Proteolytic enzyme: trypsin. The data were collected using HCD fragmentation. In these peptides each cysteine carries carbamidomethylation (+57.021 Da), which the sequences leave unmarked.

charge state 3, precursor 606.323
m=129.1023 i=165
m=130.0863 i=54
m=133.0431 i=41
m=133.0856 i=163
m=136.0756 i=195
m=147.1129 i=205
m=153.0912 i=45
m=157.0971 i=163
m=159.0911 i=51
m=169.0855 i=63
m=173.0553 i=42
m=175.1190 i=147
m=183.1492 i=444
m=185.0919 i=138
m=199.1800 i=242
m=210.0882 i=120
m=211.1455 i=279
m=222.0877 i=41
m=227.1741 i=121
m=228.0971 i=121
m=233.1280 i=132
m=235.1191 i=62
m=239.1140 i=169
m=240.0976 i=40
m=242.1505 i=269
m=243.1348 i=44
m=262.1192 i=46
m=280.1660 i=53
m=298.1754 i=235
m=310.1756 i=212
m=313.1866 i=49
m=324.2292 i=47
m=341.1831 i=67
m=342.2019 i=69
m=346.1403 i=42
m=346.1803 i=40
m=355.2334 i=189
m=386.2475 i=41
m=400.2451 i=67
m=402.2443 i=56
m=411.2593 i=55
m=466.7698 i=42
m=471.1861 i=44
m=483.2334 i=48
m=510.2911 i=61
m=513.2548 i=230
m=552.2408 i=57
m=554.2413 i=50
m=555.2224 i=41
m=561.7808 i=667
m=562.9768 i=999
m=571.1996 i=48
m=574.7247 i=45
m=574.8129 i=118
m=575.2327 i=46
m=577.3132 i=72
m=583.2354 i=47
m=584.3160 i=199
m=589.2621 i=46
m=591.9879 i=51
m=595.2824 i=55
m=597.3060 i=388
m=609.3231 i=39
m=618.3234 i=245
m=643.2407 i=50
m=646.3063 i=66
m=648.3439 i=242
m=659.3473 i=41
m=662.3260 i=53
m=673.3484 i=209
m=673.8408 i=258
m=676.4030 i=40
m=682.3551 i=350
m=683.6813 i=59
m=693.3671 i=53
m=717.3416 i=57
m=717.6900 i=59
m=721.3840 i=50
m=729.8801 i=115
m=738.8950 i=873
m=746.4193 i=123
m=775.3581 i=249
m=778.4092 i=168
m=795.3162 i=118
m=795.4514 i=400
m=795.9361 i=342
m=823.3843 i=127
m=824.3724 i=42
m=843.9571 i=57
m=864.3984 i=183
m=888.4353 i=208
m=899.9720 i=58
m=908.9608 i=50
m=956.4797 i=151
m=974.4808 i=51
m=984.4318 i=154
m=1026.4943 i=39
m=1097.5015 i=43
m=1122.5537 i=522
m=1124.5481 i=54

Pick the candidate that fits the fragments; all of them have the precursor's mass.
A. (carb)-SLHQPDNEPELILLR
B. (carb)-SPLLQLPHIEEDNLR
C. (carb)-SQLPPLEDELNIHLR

(B)
Matched b and y ions: 2 for A, 15 for B and 2 for C.

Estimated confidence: 0.99
Fragment annotation:
- y1, 175.12
- y3, 402.24
- y5, 646.31
- y6, 775.36
- y7, 888.44
- y8 2+, 513.25
- y9, 1122.55
- y9 2+, 561.78
- y10 2+, 618.32
- y11 2+, 682.36
- y12 2+, 738.90
- y13 2+, 795.45
- y14 2+, 843.96
- y14 3+, 562.98
- b2, 228.10
- b3, 341.18
- y10-H2O 2+, 609.32
- y11-H2O 2+, 673.35
- y11-NH3 2+, 673.84
- y12-H2O 2+, 729.88
- b2-H2O, 210.09
- b10-H2O 2+, 577.31
- a3, 313.19
- PLL internal, 324.23
- LLQ internal, 355.23